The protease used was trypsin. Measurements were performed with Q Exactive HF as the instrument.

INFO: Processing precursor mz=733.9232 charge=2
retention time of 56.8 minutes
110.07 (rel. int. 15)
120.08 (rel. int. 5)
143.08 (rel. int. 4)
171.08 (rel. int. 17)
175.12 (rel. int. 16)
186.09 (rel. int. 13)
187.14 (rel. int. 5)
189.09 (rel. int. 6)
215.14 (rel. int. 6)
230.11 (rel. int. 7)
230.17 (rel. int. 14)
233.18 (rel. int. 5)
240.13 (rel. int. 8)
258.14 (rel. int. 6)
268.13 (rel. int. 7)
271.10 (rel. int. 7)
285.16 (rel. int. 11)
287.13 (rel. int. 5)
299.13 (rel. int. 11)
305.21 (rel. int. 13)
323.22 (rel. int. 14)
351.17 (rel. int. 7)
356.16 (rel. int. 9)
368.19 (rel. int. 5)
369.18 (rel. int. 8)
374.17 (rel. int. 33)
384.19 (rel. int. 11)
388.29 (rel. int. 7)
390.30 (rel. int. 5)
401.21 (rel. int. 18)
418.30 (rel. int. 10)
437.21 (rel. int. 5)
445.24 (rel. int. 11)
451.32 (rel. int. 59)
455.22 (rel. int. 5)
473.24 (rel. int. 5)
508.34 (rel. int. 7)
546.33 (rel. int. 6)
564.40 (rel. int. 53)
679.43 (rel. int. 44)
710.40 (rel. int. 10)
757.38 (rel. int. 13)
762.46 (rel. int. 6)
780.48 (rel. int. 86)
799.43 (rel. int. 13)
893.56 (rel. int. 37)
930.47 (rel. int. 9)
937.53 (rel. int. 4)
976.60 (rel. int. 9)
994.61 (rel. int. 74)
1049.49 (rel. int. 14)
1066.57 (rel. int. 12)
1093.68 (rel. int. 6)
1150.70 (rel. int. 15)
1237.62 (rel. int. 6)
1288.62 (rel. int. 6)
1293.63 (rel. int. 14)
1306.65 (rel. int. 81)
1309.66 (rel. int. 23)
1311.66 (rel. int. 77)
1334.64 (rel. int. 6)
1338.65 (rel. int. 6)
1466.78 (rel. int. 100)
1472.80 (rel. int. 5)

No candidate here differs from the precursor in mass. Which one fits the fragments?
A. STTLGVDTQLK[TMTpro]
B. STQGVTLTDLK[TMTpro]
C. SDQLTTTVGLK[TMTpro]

STQGVTLTDLK[TMTpro], option B.

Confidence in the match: 0.99
Assigned peaks: 171.08 = b2-18, 186.09 = int(QG), 187.14 = int(TL-28), 189.09 = b2, 215.14 = int(TL), 230.11 = int(TQ), 240.13 = int(GVT-18), 258.14 = int(GVT), 285.16 = int(QGV), 287.13 = int(TQG), 299.13 = b3-18, 305.21 = whole tag, 356.16 = b4-18, 374.17 = b4, 445.24 = a5, 451.32 = y1, 455.22 = b5-18, 473.24 = b5, 564.40 = y2, 679.43 = y3, 762.46 = y4-18, 780.48 = y4, 893.56 = y5, 976.60 = y6-18, 994.61 = y6, 1093.68 = y7, 1150.70 = y8